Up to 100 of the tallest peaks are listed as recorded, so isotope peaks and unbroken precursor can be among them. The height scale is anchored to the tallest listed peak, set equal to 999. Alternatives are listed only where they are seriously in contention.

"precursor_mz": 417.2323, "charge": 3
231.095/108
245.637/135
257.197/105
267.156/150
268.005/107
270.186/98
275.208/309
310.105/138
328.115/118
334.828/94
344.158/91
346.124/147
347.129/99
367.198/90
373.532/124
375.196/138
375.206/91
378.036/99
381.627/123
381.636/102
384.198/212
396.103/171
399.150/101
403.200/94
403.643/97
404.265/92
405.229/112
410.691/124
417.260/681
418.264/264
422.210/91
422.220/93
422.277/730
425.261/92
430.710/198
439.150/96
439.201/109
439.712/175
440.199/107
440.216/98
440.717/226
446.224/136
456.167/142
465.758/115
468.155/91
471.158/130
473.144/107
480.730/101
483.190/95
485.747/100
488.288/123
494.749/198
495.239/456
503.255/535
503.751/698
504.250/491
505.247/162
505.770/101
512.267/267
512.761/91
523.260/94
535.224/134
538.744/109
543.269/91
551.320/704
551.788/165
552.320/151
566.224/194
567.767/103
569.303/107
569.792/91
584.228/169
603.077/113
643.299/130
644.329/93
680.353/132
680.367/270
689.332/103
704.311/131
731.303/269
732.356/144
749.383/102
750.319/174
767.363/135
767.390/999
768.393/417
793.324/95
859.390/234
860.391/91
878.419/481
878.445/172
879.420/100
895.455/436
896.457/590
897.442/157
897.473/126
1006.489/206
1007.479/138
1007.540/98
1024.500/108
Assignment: LLQQSEEFKK
Est. probability: 0.99
Runners-up: none
Mods: none
Molecular formula: C56H92N14O18
Intensity explained: 43%
Cleavages seen: 7 of 9
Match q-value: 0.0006
Order not fixed by the main ion series: none
Ions assigned: y2-H2O 257.197; y4-H2O^2+ 267.156; y2 275.208; int(SEE-H2O) 328.115; int(QQS) 344.158; int(SEE) 346.124; y6-H2O^2+ 375.196; y6^2+ 384.198; y3-H2O 404.265; y3 422.277; y7-NH3^2+ 439.712; y7-NH3^2+ M+1 440.216; y8-H2O^2+ 503.255; y8-NH3^2+ 503.751; y8-NH3^2+ M+1 504.250; y8^2+ 512.267; y4 551.320; y4 M+1 552.320; y5 680.367; y6-H2O 749.383; y6 767.390; y6 M+1 768.393; y7-NH3 878.419; y7-NH3 M+1 879.420; y7 895.455; y8-NH3 1006.489

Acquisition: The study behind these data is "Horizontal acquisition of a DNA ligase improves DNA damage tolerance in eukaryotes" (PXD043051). The sample analysed here came from Adineta vaga. Sample details: material: whole animal soluble protein extract. The digestion used trypsin. The mass spectrometer used for acquisition was timsTOF Pro.